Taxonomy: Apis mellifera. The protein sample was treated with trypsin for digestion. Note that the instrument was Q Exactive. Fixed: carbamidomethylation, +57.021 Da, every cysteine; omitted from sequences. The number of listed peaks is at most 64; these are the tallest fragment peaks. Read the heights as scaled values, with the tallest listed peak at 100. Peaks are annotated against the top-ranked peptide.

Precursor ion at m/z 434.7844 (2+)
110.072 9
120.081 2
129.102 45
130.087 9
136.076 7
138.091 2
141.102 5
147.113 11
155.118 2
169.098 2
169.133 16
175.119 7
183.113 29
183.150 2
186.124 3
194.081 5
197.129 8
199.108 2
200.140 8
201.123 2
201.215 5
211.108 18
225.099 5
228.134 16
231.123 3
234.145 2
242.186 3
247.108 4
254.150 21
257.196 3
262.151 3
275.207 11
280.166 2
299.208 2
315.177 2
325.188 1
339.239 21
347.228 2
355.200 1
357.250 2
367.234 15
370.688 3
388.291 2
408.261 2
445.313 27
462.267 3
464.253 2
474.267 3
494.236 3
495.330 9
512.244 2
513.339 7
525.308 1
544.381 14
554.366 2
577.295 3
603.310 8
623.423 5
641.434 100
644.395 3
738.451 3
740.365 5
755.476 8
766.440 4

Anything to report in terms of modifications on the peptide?
No, none to report.

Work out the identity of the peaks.
y1 +K	147.113
y2 +K	275.207
y3 +L	388.291
y4 +G	445.313
y5 +V	544.381
y6 +P	641.434
y7 +N	755.476
b2 +LN	228.134
b3 +P	325.188
y1-H2O	129.102
y1-NH3	130.087
y2-H2O	257.196
y7-NH3	738.451
b2-NH3	211.108
b5-NH3	464.253
a2	200.140
internal-PV-CO	169.133
internal-PV	197.129
internal-LK	242.186
internal-PVG	254.150
internal-GLK	299.208
internal-PVGL	367.234
internal-PVGLK	495.330

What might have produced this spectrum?
LNPVGLKK (high, 99%)

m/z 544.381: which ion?
m/z 544.381 is y5: the last 5 residues (VGLKK), charge 1+.

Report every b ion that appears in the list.
b2 and b3.